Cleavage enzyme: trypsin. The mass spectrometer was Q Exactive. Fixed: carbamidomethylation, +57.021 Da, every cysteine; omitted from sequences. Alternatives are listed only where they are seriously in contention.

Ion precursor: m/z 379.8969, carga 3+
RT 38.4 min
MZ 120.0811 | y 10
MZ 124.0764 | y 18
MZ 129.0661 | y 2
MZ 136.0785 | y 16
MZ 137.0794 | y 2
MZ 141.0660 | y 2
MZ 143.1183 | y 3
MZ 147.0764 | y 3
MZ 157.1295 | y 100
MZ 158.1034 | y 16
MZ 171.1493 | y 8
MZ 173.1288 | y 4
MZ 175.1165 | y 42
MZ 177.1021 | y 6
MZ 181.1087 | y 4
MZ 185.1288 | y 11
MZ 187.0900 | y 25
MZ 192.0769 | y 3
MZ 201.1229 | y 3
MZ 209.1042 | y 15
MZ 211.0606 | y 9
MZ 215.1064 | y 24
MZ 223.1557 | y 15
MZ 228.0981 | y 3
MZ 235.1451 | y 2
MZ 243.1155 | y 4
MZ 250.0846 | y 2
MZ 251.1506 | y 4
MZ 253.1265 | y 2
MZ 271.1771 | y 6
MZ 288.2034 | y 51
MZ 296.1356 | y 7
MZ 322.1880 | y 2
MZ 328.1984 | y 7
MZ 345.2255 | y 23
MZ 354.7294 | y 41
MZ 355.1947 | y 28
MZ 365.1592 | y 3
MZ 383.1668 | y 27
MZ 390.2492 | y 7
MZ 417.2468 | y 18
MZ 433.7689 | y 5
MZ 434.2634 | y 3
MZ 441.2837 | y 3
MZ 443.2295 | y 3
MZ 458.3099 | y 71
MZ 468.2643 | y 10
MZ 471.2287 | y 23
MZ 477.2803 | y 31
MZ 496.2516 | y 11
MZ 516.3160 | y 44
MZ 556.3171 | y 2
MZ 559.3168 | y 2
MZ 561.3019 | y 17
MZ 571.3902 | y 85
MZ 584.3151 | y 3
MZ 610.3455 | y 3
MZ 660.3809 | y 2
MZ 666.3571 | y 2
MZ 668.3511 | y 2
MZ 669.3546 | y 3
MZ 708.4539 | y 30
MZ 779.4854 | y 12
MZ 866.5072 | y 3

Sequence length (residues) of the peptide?
It has 11 residues.

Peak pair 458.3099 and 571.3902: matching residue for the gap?
That is a gap of 113.0803, so it matches leucine or isoleucine (L/I) (residue mass 113.0841).

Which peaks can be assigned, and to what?
175.12 [y1] | 288.20 [y2] | 345.23 [y3] | 458.31 [y4] | 571.39 [y5] | 708.45 [y6] | 354.73 [y6^2] | 779.49 [y7] | 390.25 [y7^2] | 433.77 [y8^2] | 477.28 [y9^2] | 185.13 [b2] | 271.18 [y2-17] | 328.20 [y3-17] | 441.28 [y4-17] | 173.13 [internal IS-28] | 181.11 [internal AH-28] | 201.12 [internal IS] | 209.10 [internal AH] | 223.16 [internal HI-28] | 251.15 [internal HI] | 296.14 [internal SAH] | 322.19 [internal AHI] | 383.17 [internal SSAH]

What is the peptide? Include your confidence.
1) AISSAHIIGIR - very high